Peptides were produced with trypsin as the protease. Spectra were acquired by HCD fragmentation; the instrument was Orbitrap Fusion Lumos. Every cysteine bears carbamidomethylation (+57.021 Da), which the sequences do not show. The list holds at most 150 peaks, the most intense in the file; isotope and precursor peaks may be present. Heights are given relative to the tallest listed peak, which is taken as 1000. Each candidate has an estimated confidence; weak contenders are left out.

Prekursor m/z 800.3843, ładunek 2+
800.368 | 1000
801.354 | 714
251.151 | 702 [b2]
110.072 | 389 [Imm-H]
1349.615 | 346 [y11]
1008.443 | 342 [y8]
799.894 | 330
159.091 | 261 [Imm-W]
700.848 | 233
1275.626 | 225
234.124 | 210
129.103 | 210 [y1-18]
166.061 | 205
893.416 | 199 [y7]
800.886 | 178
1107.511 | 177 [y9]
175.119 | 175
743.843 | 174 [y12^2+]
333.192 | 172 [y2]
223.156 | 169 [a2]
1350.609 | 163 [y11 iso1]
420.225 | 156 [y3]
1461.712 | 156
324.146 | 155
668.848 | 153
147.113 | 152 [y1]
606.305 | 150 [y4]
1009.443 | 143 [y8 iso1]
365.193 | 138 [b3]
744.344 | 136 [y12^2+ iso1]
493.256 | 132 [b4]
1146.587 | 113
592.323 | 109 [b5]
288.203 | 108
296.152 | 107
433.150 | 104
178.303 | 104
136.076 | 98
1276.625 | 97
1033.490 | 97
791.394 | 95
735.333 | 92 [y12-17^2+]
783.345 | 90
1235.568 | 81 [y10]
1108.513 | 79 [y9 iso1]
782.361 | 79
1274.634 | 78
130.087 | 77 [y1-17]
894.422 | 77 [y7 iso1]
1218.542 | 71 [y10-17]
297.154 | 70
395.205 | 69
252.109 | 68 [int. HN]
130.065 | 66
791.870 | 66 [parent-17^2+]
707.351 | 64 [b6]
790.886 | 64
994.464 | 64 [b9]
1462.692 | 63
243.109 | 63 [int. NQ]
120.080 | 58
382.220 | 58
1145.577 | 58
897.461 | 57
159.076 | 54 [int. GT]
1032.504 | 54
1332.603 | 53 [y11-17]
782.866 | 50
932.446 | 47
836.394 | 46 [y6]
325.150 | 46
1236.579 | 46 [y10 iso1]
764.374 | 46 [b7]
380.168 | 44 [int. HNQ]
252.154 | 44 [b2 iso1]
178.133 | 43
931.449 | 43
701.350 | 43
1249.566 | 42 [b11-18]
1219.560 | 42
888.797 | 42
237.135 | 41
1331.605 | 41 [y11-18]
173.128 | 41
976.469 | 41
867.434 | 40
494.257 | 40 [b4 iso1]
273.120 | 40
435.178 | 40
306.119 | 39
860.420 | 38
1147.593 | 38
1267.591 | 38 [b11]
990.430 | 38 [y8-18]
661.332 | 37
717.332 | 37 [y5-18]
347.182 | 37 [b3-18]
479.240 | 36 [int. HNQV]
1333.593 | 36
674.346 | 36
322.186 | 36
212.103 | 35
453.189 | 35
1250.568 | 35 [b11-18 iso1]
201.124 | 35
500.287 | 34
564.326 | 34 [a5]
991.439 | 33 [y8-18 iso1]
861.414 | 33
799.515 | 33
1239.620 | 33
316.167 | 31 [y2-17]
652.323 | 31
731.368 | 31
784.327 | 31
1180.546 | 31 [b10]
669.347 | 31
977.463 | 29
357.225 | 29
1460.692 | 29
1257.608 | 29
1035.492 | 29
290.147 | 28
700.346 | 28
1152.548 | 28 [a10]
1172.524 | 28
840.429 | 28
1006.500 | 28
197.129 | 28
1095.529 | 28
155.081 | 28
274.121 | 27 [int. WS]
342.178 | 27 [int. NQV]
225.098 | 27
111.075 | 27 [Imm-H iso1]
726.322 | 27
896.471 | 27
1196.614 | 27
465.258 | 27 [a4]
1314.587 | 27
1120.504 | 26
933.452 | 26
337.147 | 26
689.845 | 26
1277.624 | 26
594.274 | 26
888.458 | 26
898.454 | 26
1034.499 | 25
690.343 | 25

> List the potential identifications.
1. LHNQVN(deam)GTEWSWK: 99%